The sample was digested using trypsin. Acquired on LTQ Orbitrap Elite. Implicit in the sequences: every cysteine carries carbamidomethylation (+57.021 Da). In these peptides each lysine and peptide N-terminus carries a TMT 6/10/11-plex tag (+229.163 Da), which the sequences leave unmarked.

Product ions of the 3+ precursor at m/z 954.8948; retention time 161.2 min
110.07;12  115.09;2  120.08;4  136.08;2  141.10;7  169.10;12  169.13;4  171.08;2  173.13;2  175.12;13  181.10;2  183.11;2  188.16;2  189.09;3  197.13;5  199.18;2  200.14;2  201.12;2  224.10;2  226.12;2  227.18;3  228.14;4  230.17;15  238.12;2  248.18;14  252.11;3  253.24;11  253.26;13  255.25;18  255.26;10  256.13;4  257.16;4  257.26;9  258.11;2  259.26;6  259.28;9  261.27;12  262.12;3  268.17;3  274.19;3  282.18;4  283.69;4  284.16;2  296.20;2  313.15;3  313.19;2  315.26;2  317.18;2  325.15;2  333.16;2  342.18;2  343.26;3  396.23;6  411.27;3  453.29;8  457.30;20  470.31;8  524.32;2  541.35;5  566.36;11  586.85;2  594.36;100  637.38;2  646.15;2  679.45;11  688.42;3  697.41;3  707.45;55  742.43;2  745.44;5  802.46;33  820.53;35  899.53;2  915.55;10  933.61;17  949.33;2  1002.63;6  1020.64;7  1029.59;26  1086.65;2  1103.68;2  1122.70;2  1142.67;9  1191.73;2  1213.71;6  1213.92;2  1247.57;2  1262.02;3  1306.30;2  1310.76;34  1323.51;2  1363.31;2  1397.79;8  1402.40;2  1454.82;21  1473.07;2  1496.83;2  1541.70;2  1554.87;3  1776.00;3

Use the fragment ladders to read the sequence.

The precursor sits at m/z 954.8948 with charge 3+, so the neutral mass is 2861.663 Da.

Beginning at water plus a proton (19.018), read the y ions from the C-terminus:
y1 175.12: +156.10 = R
y2 274.19: +99.07 = V
y4 470.31: +196.12 = possibly P + V
y5 541.35: +71.04 = A
y6 688.42: +147.07 = F
y7 745.44: +57.02 = G
y8 802.46: +57.02 = G
y9 915.55: +113.09 = L/I
y10 1029.59: +114.04 = N
y11 1142.67: +113.08 = L/I
y12 1213.71: +71.04 = A
y13 1310.76: +97.05 = P
y15 1454.82: +144.06 = possibly G + S
MH+ exceeds the last y ion by 1407.85, corresponding to a gap of unknown composition

Start at 1.007 (a proton) and follow the b series from the N-terminus:
b1 343.26: +342.25 = L/I with the terminal +229.16
b2 457.30: +114.04 = N
b3 594.36: +137.06 = H
b4 707.45: +113.09 = L/I
b5 820.53: +113.08 = L/I
b6 933.61: +113.08 = L/I
b7 1020.64: +87.03 = S

Between the cleavages of b 1020.64 and y 1454.82, by the precursor mass: 388.22 = a gap of unknown composition

These singly charged ions give only part of the sequence: LNHLLLS(388.22 Da)(144.06 Da)PALNLGGFA(196.12 Da)VR. L stands for leucine or isoleucine, which have the same mass.

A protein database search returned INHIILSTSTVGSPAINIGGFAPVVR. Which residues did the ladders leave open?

- TSTV: calculated 388.196, observed 388.22
- GS: calculated 144.053, observed 144.06
- PV: calculated 196.121, observed 196.12
The peptide's calculated mass is 2861.633 Da.

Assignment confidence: 99%
Interpreted peaks: {"175.12": "y1", "274.19": "y2", "470.31": "y4", "541.35": "y5", "688.42": "y6", "745.44": "y7", "802.46": "y8", "915.55": "y9", "1029.59": "y10", "1142.67": "y11", "1213.71": "y12", "1310.76": "y13", "1454.82": "y15", "343.26": "b1", "457.30": "b2", "594.36": "b3", "707.45": "b4", "820.53": "b5", "933.61": "b6", "1020.64": "b7", "257.16": "y2-NH3", "453.29": "y4-NH3", "524.32": "y5-NH3", "1002.63": "b7-H2O", "1103.68": "b8-H2O", "315.26": "a1", "566.36": "a3", "679.45": "a4", "141.10": "int. PA-CO", "169.10": "int. PA", "169.13": "int. PV-CO", "171.08": "int. ST-H2O", "173.13": "int. LS-CO", "183.11": "int. LS-H2O", "189.09": "int. ST", "197.13": "int. PV", "199.18": "int. II-CO", "200.14": "int. IN-CO", "201.12": "int. LS", "227.18": "int. II", "228.14": "int. IN", "238.12": "int. SPA-H2O", "252.11": "int. NH", "256.13": "int. SPA", "262.12": "int. GGF", "268.17": "int. APV", "282.18": "int. PAI", "296.20": "int. PVV", "313.15": "int. GSPA", "333.16": "int. GGFA", "342.18": "int. NIGG", "396.23": "int. PAIN", "110.07": "immonium H", "120.08": "immonium F", "230.17": "cleaved tag"}